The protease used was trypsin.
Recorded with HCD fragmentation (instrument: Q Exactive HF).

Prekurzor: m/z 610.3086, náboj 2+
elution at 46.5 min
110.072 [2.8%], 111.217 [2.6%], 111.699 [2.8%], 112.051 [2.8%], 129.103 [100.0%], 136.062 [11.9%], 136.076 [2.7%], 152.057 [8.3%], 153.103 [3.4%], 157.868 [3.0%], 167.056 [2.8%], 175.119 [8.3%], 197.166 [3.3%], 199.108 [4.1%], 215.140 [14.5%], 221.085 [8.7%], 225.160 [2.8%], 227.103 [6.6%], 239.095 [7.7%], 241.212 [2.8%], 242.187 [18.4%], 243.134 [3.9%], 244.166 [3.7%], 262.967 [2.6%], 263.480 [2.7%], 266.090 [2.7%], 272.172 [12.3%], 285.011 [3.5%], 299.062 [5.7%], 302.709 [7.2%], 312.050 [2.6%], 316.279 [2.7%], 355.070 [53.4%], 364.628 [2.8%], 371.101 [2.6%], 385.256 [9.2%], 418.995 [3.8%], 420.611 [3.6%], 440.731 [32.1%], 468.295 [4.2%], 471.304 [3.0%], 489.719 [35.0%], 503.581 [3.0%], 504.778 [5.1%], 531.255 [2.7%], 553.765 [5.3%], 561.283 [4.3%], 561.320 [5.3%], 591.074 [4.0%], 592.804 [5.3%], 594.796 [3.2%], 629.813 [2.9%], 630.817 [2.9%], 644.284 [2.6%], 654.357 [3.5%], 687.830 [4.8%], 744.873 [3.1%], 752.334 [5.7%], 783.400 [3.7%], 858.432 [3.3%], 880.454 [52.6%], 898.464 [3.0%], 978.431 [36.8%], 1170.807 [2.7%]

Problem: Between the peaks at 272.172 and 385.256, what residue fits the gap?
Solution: The separation is 113.084, consistent with leucine or isoleucine (L/I) at residue mass 113.084.

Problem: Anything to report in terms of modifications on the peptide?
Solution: Yes (phosphorylation on T7).

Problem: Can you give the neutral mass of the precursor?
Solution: That works out to 1218.603 Da: (m/z − 1.00728) × 2.

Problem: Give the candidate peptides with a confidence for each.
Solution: LKPEADT[Phospho]LPR
P(correct): 0.99

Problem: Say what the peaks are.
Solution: 175.119 -> y1 | 199.108 -> internal PE-CO | 225.160 -> b2-NH3 | 227.103 -> internal PE | 242.187 -> b2 | 272.172 -> y2 | 385.256 -> y3 | 440.731 -> y8-H3PO4^2+ | 468.295 -> y4-H3PO4 | 489.719 -> y8^2+ | 504.778 -> y9-H3PO4^2+ | 553.765 -> y9^2+ | 561.320 -> precursor-H3PO4^2+ | 752.334 -> y6 | 783.400 -> y7-H3PO4 | 880.454 -> y8-H3PO4 | 978.431 -> y8

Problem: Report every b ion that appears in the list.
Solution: b2.

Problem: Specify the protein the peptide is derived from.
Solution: Hepatic and glial cell adhesion molecule (HEPACAM, Q14CZ8), residues 289 to 298.

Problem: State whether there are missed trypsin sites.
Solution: Missed cleavages: none.